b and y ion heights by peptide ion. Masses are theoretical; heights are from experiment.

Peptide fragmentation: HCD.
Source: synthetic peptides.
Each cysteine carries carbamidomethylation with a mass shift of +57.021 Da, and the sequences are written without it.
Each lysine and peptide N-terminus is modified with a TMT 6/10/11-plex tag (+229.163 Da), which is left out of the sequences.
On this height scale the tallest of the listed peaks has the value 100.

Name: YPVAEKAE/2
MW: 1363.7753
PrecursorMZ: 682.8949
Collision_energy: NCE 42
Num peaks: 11
393.234 100 b1+
490.286 9 b2+
573.850 6 b6++
576.355 35 y3+
589.355 26 b3+
660.392 18 b4+
705.398 23 y4+
776.435 47 y5+
789.434 16 b5+
875.504 11 y6+
972.556 97 y7+

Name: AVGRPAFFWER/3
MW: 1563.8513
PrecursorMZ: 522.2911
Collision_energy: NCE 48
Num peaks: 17
175.119 100 y1+
301.207 66 b1+
304.162 11 y2+
307.203 10 b4++
355.729 3 b5++
391.248 10 b6++
400.276 41 b2+
457.297 22 b3+
464.782 9 b7++
490.241 12 y3+
538.316 4 b8++
613.398 1 b4+
637.309 11 y4+
784.378 8 y5+
855.415 7 y6+
928.557 1 b7+
952.468 11 y7+

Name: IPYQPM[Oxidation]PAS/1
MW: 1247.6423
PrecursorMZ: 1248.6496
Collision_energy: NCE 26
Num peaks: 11
274.140 6 y3+
343.254 28 b1+
440.307 2 b2+
518.228 39 y5+
603.370 11 b3+
646.286 3 y6+
731.429 100 b4+
828.482 3 b5+
906.403 64 y8+
975.517 22 b6+
1143.607 11 b8+

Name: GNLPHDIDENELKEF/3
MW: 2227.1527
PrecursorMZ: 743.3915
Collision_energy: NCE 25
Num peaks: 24
374.719 30 b5++
401.235 3 b2+
432.232 100 b6++
488.774 52 b7++
514.319 28 b3+
546.288 67 b8++
610.809 49 b9++
652.387 34 y3+
667.831 32 b10++
683.359 3 y9++
732.352 84 b11++
748.430 8 b5+
765.471 36 y4+
788.894 26 b12++
857.928 8 y12++
863.457 3 b6+
894.513 14 y5+
967.523 1 b13++
976.541 2 b7+
1008.556 17 y6+
1137.599 13 y7+
1252.626 21 y8+
1365.710 8 y9+
1480.737 7 y10+

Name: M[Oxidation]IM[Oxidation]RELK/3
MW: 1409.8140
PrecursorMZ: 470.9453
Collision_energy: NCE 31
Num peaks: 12
245.184 6 y2++
376.276 100 y1+
377.206 18 b1+
387.755 17 y4++
397.217 14 b4++
461.273 7 y5++
461.738 6 b5++
489.360 81 y2+
490.290 31 b2+
517.815 15 y6++
618.402 60 y3+
637.325 6 b3+

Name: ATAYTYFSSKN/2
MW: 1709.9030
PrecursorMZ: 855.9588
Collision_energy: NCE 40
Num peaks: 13
301.207 100 b1+
402.255 75 b2+
473.292 94 b3+
490.319 16 y2+
577.351 18 y3+
636.355 50 b4+
664.383 25 y4+
737.403 44 b5+
811.451 10 y5+
900.466 23 b6+
1047.535 7 b7+
1075.562 9 y7+
1238.625 8 y8+